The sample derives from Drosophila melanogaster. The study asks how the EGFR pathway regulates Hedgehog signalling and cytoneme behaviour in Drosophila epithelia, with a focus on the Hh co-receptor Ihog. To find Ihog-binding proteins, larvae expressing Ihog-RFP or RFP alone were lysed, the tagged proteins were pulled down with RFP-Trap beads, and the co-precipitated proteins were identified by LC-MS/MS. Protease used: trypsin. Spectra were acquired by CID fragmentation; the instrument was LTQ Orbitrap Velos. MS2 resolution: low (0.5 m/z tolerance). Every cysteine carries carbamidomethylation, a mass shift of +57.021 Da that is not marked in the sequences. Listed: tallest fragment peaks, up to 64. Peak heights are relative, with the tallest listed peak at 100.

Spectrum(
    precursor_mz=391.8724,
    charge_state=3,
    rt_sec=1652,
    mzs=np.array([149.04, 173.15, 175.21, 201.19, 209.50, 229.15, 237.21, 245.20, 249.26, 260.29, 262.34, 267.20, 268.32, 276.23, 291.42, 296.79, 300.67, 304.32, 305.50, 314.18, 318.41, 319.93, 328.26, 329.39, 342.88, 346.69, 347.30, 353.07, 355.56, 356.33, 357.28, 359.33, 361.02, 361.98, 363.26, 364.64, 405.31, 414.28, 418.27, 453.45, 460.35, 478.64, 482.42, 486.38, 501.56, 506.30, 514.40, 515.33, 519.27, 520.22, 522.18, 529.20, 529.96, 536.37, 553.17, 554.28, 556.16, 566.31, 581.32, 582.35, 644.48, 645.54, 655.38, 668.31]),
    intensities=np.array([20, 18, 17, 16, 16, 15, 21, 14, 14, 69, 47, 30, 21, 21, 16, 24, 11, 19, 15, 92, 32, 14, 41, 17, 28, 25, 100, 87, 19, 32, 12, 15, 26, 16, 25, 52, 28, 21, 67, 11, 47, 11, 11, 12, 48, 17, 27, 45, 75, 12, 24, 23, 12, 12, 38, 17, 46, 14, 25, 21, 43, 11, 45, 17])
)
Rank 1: VHGDFVTAATR
Certainty: 0.99
Modifications: none | Calculated mass: 1172.5938 Da | Precursor error: +1.3 ppm | Intensity explained: 27% | Bonds covered: 6 of 10 | From protein: Protein clueless (clu, A1ZAB5) | Protein positions: 474-484 | Organism: Drosophila melanogaster | Residues the ladder does not order: V1-H2, G3-V6
Explained peaks: 175.21 (y1), 237.21 (b2), 260.29 (y5(2+)), 276.23 (y2), 328.26 (b6(2+)), 347.30 (y3), 414.28 (b8(2+)), 418.27 (y4), 519.27 (y5), 520.22 (y5 iso1), 655.38 (b6)